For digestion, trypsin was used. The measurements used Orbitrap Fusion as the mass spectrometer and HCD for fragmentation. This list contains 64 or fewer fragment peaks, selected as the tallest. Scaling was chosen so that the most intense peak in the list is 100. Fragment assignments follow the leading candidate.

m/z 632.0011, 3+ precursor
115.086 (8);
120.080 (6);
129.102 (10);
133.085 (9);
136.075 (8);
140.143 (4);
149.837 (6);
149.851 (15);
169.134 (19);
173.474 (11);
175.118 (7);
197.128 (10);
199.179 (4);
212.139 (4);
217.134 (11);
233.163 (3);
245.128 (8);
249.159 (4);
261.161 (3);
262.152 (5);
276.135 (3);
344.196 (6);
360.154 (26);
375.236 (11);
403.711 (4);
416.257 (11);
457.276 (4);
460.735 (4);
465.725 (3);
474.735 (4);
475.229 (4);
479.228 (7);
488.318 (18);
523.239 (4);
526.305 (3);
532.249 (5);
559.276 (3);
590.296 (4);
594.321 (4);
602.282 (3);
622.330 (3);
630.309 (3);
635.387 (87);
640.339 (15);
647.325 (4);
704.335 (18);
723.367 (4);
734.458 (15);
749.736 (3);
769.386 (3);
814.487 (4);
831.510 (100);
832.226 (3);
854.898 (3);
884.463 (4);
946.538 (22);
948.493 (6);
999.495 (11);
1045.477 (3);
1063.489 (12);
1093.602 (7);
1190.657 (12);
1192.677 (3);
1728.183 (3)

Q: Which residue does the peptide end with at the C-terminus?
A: Arginine, symbol R.

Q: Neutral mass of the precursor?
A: Taking the proton mass 1.00728 off the m/z and then multiplying by 3 gives 1892.981 Da.

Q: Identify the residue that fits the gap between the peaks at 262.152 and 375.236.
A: The distance between the peaks is 113.084, which fits the residue mass of leucine or isoleucine (L/I), 113.084.

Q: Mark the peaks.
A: y1 +R = 175.118, y2 +S = 262.152, y3 +L = 375.236, y4 +I = 488.318, y5 +F = 635.387, y6 +V = 734.458, y7 +P = 831.510, y7++ = 416.257, y8 +D = 946.538, y9 +F = 1093.602, y10 +P = 1190.657, b2 +KM[+15.9949] = 276.135, b5 +EGK[+114.0429] = 704.335, b7++ +PF = 474.735, b8 +D = 1063.489, b8++ = 532.249, b10++ +PV = 630.309, y2-NH3 = 245.128, y7-NH3 = 814.487, b2-CH4SO = 212.139, b5-CH4SO = 640.339, b7-CH4SO = 884.463, b7-H2O++ = 465.725, b8-CH4SO = 999.495, b8-H2O = 1045.477, b8-H2O++ = 523.239, int PV-CO = 169.134, int PV = 197.128, int FI-CO = 233.163, int FI = 261.161, int PVF = 344.196, int PFD = 360.154, immonium F = 120.080

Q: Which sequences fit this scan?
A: KM[+15.9949]EGK[+114.0429]PFDPVFILSR
Probability: 0.98
Lower-ranked matches: none

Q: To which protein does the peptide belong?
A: Cytochrome P450 2F2 (Cyp2f2, P33267), residues 159 to 173.

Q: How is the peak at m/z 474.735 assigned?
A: The signal at m/z 474.735 corresponds to b7++, namely the first 7 residues (KMEGKPF), charge 2+.